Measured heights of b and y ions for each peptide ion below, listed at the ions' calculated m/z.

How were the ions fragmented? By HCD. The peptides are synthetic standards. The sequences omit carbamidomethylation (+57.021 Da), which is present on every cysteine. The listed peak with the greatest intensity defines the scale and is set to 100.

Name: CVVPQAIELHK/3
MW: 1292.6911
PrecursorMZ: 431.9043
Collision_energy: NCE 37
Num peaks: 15
147.113 46 y1
260.106 99 b2
284.172 63 y2
320.195 2 y5++
359.175 100 b3
397.256 20 y3
456.228 11 b4
468.269 9 y8++
526.298 29 y4
584.286 4 b5
639.382 19 y5
655.323 5 b6
710.420 20 y6
838.478 5 y7
935.531 4 y8

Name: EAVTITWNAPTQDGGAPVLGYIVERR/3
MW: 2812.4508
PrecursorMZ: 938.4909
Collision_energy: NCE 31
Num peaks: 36
175.119 21 y1
201.087 96 b2
280.169 2 y4++
300.155 39 b3
331.220 30 y2
336.711 3 y5++
401.203 43 b4
418.243 1 y6++
446.754 9 y7++
460.263 1 y3
503.296 6 y8++
514.287 8 b5
552.830 1 y9++
559.331 2 y4
601.356 10 y10++
615.335 7 b6
636.875 2 y11++
665.385 2 y12++
693.896 92 y13++
751.410 8 y14++
801.414 1 b7
815.439 5 y15++
865.963 4 y16++
892.500 4 y7
914.489 100 y17++
950.008 46 y18++
986.494 4 b9
1007.029 64 y19++
1083.547 2 b10
1100.069 49 y20++
1150.593 86 y21++
1201.705 3 y10
1207.135 18 y22++
1257.659 20 y23++
1307.193 2 y24++
1386.785 13 y13

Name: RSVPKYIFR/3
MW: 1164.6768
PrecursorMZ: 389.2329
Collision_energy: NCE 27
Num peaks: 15
175.119 26 y1
244.140 7 b2
284.682 2 b5++
299.671 6 y4++
322.187 31 y2
343.209 100 b3
366.214 16 b6++
412.245 8 y6++
422.756 2 b7++
435.271 55 y3
568.357 37 b5
598.335 96 y4
726.430 12 y5
731.420 2 b6
823.482 3 y6

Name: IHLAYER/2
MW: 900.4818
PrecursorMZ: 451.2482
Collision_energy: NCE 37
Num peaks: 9
175.119 40 y1
251.150 69 b2
364.234 8 b3
394.706 22 y6++
435.271 1 b4
467.225 8 y3
538.262 66 y4
651.346 100 y5
788.405 5 y6

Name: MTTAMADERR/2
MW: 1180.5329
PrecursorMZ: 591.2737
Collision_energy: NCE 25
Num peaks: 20
175.119 44 y1
233.095 21 b2
331.220 100 y2
334.143 8 b3
389.187 11 y6++
405.180 23 b4
424.706 13 y7++
460.263 98 y3
475.230 51 y8++
525.753 23 y9++
536.221 14 b5
575.290 8 y4
607.258 8 b6
646.327 13 y5
722.285 34 b7
777.367 18 y6
848.404 6 y7
851.327 23 b8
949.452 7 y8
1007.428 33 b9

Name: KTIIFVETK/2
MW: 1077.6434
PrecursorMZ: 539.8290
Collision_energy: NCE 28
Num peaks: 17
147.113 15 y1
230.150 23 b2
248.160 58 y2
343.234 10 b3
368.716 1 y6++
377.203 15 y3
456.318 9 b4
466.776 1 b8++
476.271 17 y4
603.386 6 b5
623.340 46 y5
702.455 8 b6
736.424 54 y6
831.497 26 b7
849.508 80 y7
932.545 21 b8
950.556 100 y8

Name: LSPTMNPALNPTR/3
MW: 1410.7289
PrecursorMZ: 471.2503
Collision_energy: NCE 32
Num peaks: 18
175.119 14 y1
187.113 8 y3++
201.123 22 b2
244.135 3 y4++
276.167 2 y2
298.176 3 b3
373.219 63 y3
384.722 19 y7++
487.262 74 y4
530.264 3 b5
600.346 100 y5
644.307 21 b6
671.383 16 y6
741.360 1 b7
768.436 32 y7
812.397 3 b8
882.479 4 y8
1013.520 2 y9

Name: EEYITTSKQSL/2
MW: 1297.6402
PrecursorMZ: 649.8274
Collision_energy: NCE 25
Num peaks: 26
132.102 7 y1
219.134 19 y2
259.092 40 b2
347.193 4 y3
382.711 1 y7++
422.156 44 b3
439.253 2 y8++
475.287 9 y4
476.735 1 b8++
520.785 5 y9++
535.240 10 b4
540.764 2 b9++
562.320 21 y5
584.280 5 b10++
585.306 1 y10++
636.288 4 b5
663.367 35 y6
737.335 2 b6
764.415 100 y7
824.367 1 b7
877.499 26 y8
952.462 2 b8
1040.562 19 y9
1080.521 8 b9
1167.553 3 b10
1169.605 1 y10

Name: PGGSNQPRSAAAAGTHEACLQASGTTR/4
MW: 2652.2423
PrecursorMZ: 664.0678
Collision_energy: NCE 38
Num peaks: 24
155.081 55 b2
175.119 74 y1
212.103 24 b3
276.167 13 y2
299.135 12 b4
434.236 24 y4
476.733 15 b10++
487.571 20 b16+++
521.268 41 y5
530.585 38 b17+++
541.237 11 b6
547.771 29 b12++
554.264 15 b18+++
592.305 70 y6
611.800 20 b14++
662.324 15 b15++
665.812 10 y12++
720.363 72 y7
730.853 12 b16++
795.374 19 b17++
833.448 59 y8
993.478 73 y9
1064.515 100 y10
1193.558 56 y11

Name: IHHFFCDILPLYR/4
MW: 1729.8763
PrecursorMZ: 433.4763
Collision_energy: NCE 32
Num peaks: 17
175.119 13 y1
251.150 5 b2
274.663 24 y4++
338.182 17 y2
341.677 2 b5++
388.209 10 b3
421.692 5 b6++
451.266 20 y3
479.205 57 b7++
535.278 7 b4
535.747 8 b8++
548.319 100 y4
661.403 1 y5
682.346 9 b5
842.377 3 b6
957.404 25 b7
1070.488 3 b8